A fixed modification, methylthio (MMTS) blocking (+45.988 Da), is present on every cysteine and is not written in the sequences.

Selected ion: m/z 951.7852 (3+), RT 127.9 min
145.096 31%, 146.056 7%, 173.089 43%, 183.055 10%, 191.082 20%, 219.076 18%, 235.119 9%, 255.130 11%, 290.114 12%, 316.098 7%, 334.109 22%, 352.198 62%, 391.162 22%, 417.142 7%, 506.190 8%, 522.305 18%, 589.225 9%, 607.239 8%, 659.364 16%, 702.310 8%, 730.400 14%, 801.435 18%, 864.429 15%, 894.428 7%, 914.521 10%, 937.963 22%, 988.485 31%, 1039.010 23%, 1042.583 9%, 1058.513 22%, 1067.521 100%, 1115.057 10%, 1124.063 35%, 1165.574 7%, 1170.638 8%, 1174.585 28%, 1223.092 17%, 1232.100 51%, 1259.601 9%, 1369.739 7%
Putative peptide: TAW(diox)DTLGTTFNDEAQQQLAAHGLPHV [90%]
Elemental formula: C124H185N35O43
Calculated mass: 2852.3365 Da
Precursor mass error: -1.0 ppm
Matched intensity: 81%
Bond coverage: 18 of 25
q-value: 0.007
Residues the ladder does not order: T1-A2, N11-E13, A14-Q15, G22-L23, P24-V26
Peak assignments: 1067.521 -> y20++; 352.198 -> y3; 1232.100 -> y23++; 1124.063 -> y21++; 988.485 -> y18++; 145.096 -> a2; 1174.585 -> y22++; 1039.010 -> y19++; 1058.513 -> y20-H2O++; 937.963 -> y17++; 391.162 -> b3; 801.435 -> y8; 522.305 -> y5; 1223.092 -> y23-H2O++; 659.364 -> y6; 864.429 -> y16++; 730.400 -> y7; 290.114 -> int(AW(diox)); 1115.057 -> y21-H2O++; 914.521 -> y9; 235.119 -> int(PH); 589.225 -> b5-H2O; 1042.583 -> y10; 607.239 -> b5; 1170.638 -> y11; 702.310 -> b6-H2O; 506.190 -> b4; 1369.739 -> y13; 894.428 -> y24+++; 1165.574 -> y22-H2O++

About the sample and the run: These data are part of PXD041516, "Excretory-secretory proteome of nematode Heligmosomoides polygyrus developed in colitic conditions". The sample comes from Heligmosomoides polygyrus bakeri. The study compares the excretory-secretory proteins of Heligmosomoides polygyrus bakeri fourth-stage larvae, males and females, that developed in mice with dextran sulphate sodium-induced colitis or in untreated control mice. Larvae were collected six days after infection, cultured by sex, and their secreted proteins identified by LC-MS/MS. Sample conditions: material: excretory-secretory products; time: L4 stage (6 days post infection). The proteins had been digested by trypsin. The peptides were measured on LTQ Orbitrap Elite.